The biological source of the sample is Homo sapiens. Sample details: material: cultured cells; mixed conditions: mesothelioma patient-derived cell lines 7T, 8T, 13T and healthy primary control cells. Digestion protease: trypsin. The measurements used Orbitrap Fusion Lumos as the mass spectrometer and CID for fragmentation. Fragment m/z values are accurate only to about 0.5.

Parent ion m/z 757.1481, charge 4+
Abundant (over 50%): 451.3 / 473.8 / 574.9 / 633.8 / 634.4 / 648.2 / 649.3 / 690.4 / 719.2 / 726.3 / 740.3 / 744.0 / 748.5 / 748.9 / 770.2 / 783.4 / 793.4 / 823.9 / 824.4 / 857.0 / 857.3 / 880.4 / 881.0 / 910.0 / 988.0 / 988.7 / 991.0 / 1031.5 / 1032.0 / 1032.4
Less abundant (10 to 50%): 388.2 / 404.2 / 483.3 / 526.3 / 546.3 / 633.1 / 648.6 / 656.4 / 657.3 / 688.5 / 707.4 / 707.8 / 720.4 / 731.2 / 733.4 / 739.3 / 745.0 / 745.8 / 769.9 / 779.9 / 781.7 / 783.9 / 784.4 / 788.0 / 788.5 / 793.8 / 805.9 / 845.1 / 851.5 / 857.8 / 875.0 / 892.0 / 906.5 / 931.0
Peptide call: (tmtpro)-IQFGTLSDFFDALDK(tmtpro)ADETQR
Match confidence: firm
Modified residues: a TMTpro tag on the N-terminus and a TMTpro tag on K15
Intensity explained: 22%
Cleavages seen: 12 of 20
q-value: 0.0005
Source protein: Alpha-mannosidase 2 (MAN2A1, Q16706)
Species: Homo sapiens
Observed mass: 3024.563 Da
Order taken from the database: I1-Q2, F3-T5, D8-F9, D14-K15, D17-E18, T19-R21
Peak assignments: b12 2+ = 823.9; y14 2+ = 988.0; y12 2+ = 857.0; y15 2+ = 1031.5; y5 = 648.2; y11 2+ = 783.4; b13 2+ = 880.4; y6 = 719.2; b10 2+ = 731.2; b2 = 546.3; b11 2+ = 788.5; y3 = 404.2; b5 = 851.5